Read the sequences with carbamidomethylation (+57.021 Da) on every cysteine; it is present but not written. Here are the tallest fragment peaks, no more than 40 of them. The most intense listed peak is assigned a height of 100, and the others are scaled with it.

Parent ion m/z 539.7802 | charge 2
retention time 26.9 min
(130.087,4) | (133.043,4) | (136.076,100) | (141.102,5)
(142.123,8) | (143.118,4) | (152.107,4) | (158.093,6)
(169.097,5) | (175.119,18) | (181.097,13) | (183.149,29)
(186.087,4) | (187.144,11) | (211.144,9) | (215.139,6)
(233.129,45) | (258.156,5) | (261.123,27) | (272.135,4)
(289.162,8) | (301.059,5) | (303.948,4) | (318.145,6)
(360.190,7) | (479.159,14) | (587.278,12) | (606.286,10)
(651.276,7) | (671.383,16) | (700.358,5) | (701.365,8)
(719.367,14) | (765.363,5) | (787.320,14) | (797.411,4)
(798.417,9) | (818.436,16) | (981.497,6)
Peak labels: 175.12 y1 +R, 289.16 y2 +N, 606.29 y5 +TSE, 719.37 y6 +L, 818.44 y7 +V, 981.50 y8 +Y, 261.12 b2 +PY, 360.19 b3 +V, 158.09 y1-17, 272.14 y2-17, 233.13 a2, 187.14 internal LT-28, 215.14 internal LT, 136.08 imm Y
Possible sequences:
1. PYVLTSENR (confidence 99%)
Chemical formula: C47H75N13O16 | Theoretical neutral mass: 1077.5455 Da | Share of listed intensity explained: 58% | Backbone bonds with an ion: 6 of 8 | Source protein: EGF-containing fibulin-like extracellular matrix protein 1 (EFEMP1, F6PVG3) | Position in protein: 489-497 | Taxon: Equus caballus | Measured neutral mass: 1077.546 Da | Order not shown by the fragments: T5-E7

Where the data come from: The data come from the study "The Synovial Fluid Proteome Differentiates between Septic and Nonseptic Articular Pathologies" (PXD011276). Material from Equus caballus was analysed. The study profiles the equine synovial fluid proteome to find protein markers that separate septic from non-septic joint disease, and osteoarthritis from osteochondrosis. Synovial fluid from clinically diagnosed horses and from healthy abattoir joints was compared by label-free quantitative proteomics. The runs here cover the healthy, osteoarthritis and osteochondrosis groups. Recorded for this sample: material: synovial fluid; health: osteochondrosis; extract: ProteoMiner low-abundance protein enrichment, on-bead tryptic digest. The enzyme used for digestion was trypsin. MS used: Q Exactive.